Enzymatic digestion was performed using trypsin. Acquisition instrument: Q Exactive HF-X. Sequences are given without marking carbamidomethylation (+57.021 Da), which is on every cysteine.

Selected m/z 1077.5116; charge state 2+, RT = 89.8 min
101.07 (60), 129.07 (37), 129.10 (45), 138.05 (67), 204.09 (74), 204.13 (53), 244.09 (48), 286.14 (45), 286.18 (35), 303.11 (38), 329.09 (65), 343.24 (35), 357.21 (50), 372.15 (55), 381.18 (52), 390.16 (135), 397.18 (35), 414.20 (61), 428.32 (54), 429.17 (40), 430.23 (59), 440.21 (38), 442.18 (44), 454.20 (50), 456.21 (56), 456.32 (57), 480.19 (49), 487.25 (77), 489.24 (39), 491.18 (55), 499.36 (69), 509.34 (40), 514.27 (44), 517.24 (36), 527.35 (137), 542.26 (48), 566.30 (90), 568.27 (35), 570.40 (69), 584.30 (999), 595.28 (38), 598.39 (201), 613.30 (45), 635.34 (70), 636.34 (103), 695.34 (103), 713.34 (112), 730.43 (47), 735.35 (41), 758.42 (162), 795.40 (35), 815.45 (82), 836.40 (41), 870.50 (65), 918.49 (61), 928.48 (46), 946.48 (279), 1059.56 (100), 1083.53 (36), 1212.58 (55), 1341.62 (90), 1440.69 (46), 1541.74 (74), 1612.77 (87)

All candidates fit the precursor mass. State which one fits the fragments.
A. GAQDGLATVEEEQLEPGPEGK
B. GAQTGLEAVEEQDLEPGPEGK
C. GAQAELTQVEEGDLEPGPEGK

Best fit: A
Compare the matched b and y ions: 16 for A, 6 for B and 6 for C.

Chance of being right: 0.99
Annotation: 101.07 a2 | 129.07 b2 | 129.10 y1-H2O | 204.13 y2 | 244.09 int. QD | 286.14 int. DGL | 286.18 int. LAT | 372.15 b4 | 381.18 int. EPGP | 414.20 int. QDGL | 429.17 b5 | 430.23 y4 | 487.25 y5 | 514.27 a6 | 542.26 b6 | 566.30 y6-H2O | 584.30 y6 | 595.28 b7-H2O | 613.30 b7 | 695.34 y7-H2O | 713.34 y7 | 795.40 b9-H2O | 1083.53 y10 | 1212.58 y11 | 1341.62 y12 | 1440.69 y13 | 1541.74 y14 | 1612.77 y15